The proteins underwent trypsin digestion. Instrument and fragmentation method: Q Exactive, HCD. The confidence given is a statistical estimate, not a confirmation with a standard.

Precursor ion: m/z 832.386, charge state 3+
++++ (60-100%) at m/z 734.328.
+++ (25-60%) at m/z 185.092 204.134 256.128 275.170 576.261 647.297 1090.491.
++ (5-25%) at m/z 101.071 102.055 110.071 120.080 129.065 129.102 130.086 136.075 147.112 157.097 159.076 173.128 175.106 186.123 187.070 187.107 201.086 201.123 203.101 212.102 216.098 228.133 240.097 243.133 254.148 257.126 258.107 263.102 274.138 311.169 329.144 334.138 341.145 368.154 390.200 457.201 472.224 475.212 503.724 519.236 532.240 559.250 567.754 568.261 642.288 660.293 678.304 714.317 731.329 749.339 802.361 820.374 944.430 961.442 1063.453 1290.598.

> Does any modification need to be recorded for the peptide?
No, none.

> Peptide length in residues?
Residues: 27.

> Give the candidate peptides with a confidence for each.
1. TTAFDAAAAEGGAASIEQVSAGEDAGK (confidence 0.99)

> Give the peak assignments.
immonium Q at 101.07; immonium E at 102.06; immonium F at 120.08; int. GA at 129.07; y1-H2O at 129.10; y1-NH3 at 130.09; y1 at 147.11; int. AS at 159.08; int. SI-CO at 173.13; a2 at 175.11; b2-H2O at 185.09; y2-H2O at 186.12; int. DA at 187.07; y2-NH3 at 187.11; int. AE at 201.09; int. SI at 201.12; b2 at 203.10; y2 at 204.13; int. SAG at 216.10; int. QV at 228.13; int. EQ-H2O at 240.10; int. IE at 243.13; b3-H2O at 256.13; int. EQ at 258.11; int. FD at 263.10; b3 at 274.14; y3 at 275.17; int. DAAA at 329.14; int. AFD at 334.14; y4 at 390.20; y10-H2O(2+) at 472.22; y5 at 519.24; y6 at 576.26; y7 at 647.30; b7-H2O at 660.29; b7 at 678.30; b8-H2O at 731.33; y8 at 734.33; b8 at 749.34; b9-H2O at 802.36; b9 at 820.37; y10-NH3 at 944.43; y10 at 961.44; b12 at 1063.45; y11 at 1090.49; y13 at 1290.60